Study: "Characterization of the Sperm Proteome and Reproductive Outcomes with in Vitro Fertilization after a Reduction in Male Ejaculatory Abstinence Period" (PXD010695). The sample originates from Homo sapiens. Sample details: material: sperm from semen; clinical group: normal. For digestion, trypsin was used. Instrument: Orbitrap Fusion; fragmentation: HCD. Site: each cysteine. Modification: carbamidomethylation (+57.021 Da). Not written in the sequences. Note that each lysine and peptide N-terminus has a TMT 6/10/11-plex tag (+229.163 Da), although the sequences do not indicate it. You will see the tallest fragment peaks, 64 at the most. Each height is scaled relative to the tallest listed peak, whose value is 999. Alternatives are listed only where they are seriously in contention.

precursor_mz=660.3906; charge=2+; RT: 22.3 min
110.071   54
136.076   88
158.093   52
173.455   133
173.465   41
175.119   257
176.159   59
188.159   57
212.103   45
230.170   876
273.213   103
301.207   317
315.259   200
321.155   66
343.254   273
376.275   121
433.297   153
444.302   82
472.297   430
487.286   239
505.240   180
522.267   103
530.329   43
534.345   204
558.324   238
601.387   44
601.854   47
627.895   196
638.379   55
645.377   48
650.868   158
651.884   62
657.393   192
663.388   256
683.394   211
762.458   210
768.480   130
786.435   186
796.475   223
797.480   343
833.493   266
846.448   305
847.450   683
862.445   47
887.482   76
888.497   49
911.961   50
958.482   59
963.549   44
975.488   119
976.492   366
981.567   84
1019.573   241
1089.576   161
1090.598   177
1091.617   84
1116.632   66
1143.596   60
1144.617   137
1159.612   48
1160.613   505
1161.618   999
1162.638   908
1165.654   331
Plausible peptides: {"AWAVETGK": "confident"}
PTMs: only the fixed ones; Elemental formula: C55[13C]8H100N12[15N]2O16; Monoisotopic mass: 1318.7651 Da; Mass error: +1.2 ppm; Explained intensity: 30%; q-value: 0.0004; Species: Homo sapiens; Precursor neutral mass: 1318.767 Da; Residues the ladder does not order: none
Peak labels: 376.275 is y1, 433.297 is y2, 534.345 is y3, 663.388 is y4, 762.458 is y5, 833.493 is y6, 1019.573 is y7, 301.207 is b1, 487.286 is b2, 558.324 is b3, 657.393 is b4, 786.435 is b5, 887.482 is b6, 645.377 is y4-18, 273.213 is a1, 530.329 is a3, 230.170 is cleaved tag
Likely also present: IEPNLPSYR (2+), giving 175.119 is y1, 472.297 is b2, 522.267 is y4, 683.394 is b4, 796.475 is b5, 846.448 is y7, 975.488 is y8